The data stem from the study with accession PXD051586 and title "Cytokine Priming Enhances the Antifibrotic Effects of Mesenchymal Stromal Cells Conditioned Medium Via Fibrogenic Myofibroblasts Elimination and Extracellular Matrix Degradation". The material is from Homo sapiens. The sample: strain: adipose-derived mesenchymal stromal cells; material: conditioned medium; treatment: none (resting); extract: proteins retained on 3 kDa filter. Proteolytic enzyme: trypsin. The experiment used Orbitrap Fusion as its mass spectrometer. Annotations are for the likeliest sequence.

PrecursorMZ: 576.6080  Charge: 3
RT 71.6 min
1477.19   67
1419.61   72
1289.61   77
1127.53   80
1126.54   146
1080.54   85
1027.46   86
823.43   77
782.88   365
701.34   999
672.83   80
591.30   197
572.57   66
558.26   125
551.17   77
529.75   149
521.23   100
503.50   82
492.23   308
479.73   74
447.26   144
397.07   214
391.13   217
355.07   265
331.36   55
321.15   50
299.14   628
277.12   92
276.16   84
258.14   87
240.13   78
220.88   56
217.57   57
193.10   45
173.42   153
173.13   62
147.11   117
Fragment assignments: {"147.11": "y1", "276.16": "y2", "1080.54": "y9", "591.30": "y10^2", "672.83": "y11^2", "701.34": "y12^2", "782.88": "y13^2", "258.14": "y2-18", "299.14": "a2"}
Peptide candidates:
#1 YYGYTGAFRC(+58.01)LVEK	confident, 99%
Formula: C80H114N18O23S | Calculated mass: 1726.8025 Da | Share of listed intensity explained: 46% | Cleavages seen: 7 of 13 | Observed mass: 1726.802 Da | Order not fixed by the main ion series: G6-V12